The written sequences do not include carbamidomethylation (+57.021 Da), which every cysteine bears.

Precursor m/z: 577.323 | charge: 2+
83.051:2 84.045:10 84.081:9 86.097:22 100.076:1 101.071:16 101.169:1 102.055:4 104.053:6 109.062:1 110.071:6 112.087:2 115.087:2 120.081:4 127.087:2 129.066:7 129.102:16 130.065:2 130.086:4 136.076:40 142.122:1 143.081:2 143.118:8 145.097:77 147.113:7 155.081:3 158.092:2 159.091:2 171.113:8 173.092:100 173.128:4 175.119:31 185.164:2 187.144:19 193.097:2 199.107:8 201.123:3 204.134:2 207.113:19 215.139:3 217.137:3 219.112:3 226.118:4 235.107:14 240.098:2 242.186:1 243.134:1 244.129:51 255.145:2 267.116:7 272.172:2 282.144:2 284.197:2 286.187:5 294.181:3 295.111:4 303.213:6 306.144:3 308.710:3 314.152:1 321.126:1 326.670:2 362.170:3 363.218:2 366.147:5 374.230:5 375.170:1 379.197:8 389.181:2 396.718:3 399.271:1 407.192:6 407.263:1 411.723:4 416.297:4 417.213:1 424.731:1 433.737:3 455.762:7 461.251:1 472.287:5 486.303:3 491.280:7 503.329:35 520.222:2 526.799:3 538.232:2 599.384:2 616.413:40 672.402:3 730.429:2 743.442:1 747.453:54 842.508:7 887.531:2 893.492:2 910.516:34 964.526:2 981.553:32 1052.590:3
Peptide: TAAYMISIKR
Assignment confidence: secure, 99%
Could also be: none found
Monoisotopic mass: 1152.6325 Da
Backbone bonds with an ion: 9 of 9
Protein match: Glutamate dehydrogenase (COPRO5265_0158, B5Y6Y1)
Location: 396-405
Organism: Coprothermobacter proteolyticus
Observed mass: 1152.631 Da
Interpreted peaks: 173.092 b2 | 145.097 a2 | 747.453 y6 | 244.129 b3 | 136.076 imm(Y) | 616.413 y5 | 503.329 y4 | 910.516 y7 | 981.553 y8 | 175.119 y1 | 86.097 imm(L/I) | 207.113 int AY-CO | 235.107 int AY | 84.081 imm(K-NH3) | 379.197 a4 | 455.762 y7(2+) | 491.280 y8(2+) | 267.116 int YM-CO | 407.192 b4 | 104.053 imm(M) | 303.213 y2 | 374.230 y6(2+) | 366.147 int AYM | 286.187 y2-NH3 | 416.297 y3 | 295.111 int YM | 173.128 int IS-CO | 226.118 b3-H2O | 526.799 y9(2+) | 306.144 int AAY | 308.710 y5(2+) | 201.123 int IS | 1052.590 y9 | 486.303 y4-NH3 | 155.081 b2-H2O | 730.429 y6-NH3 | 520.222 b5-H2O | 115.087 int AA-CO | 893.492 y7-NH3 | 158.092 y1-NH3 | 964.526 y8-NH3 | 538.232 b5 | 389.181 b4-H2O | 599.384 y5-NH3 | 112.087 imm(R-NH3) | 143.081 int AA | 399.271 y3-NH3 | 242.186 int IK

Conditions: Conditions of this sample: organism: SEM1b microbial consortium (Ruminiclostridium thermocellum, Coprothermobacter proteolyticus, Methanothermobacter thermautotrophicus and others); material: cells from culture; medium: spruce cellulose medium; time: 13 h. Proteolytic enzyme: trypsin. Instrument used: Q Exactive. Fragmentation used: HCD.